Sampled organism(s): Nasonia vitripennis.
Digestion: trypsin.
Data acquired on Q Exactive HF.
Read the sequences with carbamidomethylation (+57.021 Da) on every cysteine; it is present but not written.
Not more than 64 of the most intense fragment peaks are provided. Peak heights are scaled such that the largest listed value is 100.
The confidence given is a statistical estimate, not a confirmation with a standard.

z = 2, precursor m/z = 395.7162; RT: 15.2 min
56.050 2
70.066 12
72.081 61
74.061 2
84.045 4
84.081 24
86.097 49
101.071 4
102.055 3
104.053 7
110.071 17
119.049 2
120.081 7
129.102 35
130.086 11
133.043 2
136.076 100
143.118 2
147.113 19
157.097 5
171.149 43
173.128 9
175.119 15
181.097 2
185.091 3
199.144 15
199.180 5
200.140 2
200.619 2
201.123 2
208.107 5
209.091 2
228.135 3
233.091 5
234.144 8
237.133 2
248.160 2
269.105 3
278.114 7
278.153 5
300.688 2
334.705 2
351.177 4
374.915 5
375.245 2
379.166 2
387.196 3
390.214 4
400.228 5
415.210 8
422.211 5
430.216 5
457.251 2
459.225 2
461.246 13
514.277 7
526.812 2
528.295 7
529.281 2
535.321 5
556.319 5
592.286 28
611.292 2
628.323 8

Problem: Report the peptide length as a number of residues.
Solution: 7 residues in total.

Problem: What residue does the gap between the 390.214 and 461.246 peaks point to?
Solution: Subtraction gives 71.032, which matches the residue mass of alanine (A) (71.037).

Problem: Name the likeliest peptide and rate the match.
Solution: VVMATNR
ID confidence: good

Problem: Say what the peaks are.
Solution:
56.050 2 ?
70.066 12 ?
72.081 61 imm(V)
74.061 2 imm(T)
84.045 4 ?
84.081 24 ?
86.097 49 ?
101.071 4 ?
102.055 3 ?
104.053 7 imm(M)
110.071 17 ?
119.049 2 ?
120.081 7 ?
129.102 35 ?
130.086 11 ?
133.043 2 ?
136.076 100 ?
143.118 2 ?
147.113 19 ?
157.097 5 ?
171.149 43 a2
173.128 9 ?
175.119 15 y1
181.097 2 ?
185.091 3 ?
199.144 15 b2
199.180 5 ?
200.140 2 ?
200.619 2 ?
201.123 2 ?
208.107 5 ?
209.091 2 ?
228.135 3 ?
233.091 5 ?
234.144 8 ?
237.133 2 ?
248.160 2 ?
269.105 3 ?
278.114 7 ?
278.153 5 ?
300.688 2 ?
334.705 2 ?
351.177 4 ?
374.915 5 ?
375.245 2 ?
379.166 2 ?
387.196 3 ?
390.214 4 y3
400.228 5 ?
415.210 8 ?
422.211 5 ?
430.216 5 ?
457.251 2 ?
459.225 2 ?
461.246 13 y4
514.277 7 ?
526.812 2 ?
528.295 7 ?
529.281 2 ?
535.321 5 ?
556.319 5 ?
592.286 28 y5
611.292 2 ?
628.323 8 ?